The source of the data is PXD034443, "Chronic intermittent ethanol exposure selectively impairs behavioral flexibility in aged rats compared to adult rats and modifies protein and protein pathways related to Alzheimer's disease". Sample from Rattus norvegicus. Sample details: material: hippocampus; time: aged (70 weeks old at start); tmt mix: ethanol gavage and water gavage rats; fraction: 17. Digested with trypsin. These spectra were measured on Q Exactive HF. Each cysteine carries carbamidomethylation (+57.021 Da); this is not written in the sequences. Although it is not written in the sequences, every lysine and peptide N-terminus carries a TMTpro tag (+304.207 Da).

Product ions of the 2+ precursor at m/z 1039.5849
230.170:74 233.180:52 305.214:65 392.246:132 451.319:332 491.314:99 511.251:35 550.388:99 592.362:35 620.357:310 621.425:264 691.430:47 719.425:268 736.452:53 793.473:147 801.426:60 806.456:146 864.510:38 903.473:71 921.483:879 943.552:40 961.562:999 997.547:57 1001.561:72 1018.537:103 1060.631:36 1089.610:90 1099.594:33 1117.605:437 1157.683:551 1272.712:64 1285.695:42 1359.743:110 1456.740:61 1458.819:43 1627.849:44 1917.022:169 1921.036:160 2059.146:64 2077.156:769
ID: SVEVSDPVPAGDAVK, 99%
Elemental formula: C79[13C]14H154N18[15N]4O30; Calculated monoisotopic mass: 2077.1552 Da; Error: +0.0 ppm; Matched intensity: 78%; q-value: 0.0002; Protein: Protein-glutamine gamma-glutamyltransferase 2 (Tgm2, Q9WVJ6); Residues: 634-648
Assignments: [(305.21, "whole tag"), (392.25, "b1"), (451.32, "y1"), (491.31, "b2"), (511.25, "internal PAGDAV"), (550.39, "y2"), (592.36, "a3"), (620.36, "b3"), (621.43, "y3"), (691.43, "a4"), (719.43, "b4"), (736.45, "y4"), (793.47, "y5"), (806.46, "b5"), (864.51, "y6"), (903.47, "b6-H2O"), (921.48, "b6"), (943.55, "y7-H2O"), (961.56, "y7"), (1018.54, "b7"), (1060.63, "y8"), (1089.61, "a8"), (1099.59, "b8-H2O"), (1117.61, "b8"), (1157.68, "y9"), (1272.71, "y10"), (1285.70, "b10"), (1359.74, "y11"), (1458.82, "y12"), (1627.85, "b14")]